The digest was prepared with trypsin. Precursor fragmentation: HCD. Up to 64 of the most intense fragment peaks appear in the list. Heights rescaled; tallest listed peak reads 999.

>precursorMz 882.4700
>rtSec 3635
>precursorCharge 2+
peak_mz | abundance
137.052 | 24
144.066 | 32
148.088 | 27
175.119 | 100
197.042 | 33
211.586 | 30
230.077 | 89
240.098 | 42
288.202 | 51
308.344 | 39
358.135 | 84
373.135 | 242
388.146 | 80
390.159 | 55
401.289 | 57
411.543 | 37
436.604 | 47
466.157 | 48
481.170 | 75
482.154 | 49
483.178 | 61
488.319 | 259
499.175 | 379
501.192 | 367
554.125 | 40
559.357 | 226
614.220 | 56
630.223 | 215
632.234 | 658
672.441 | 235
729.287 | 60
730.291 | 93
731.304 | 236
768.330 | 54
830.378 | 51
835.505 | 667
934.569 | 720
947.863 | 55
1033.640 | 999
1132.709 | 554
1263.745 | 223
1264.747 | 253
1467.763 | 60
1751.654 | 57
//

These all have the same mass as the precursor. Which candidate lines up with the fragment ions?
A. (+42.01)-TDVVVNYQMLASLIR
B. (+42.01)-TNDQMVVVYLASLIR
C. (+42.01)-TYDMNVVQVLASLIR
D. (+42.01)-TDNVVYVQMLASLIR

B fits best.

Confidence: 99%
Assignments: 144.066 b1; 175.119 y1; 230.077 internal-ND; 240.098 b2-H2O; 288.202 y2; 358.135 internal-NDQ; 373.135 b3; 401.289 y3; 483.178 b4-H2O; 488.319 y4; 501.192 b4; 559.357 y5; 614.220 b5-H2O; 632.234 b5; 672.441 y6; 731.304 b6; 830.378 b7; 835.505 y7; 934.569 y8; 1033.640 y9; 1132.709 y10; 1263.745 y11; 1264.747 y11 iso1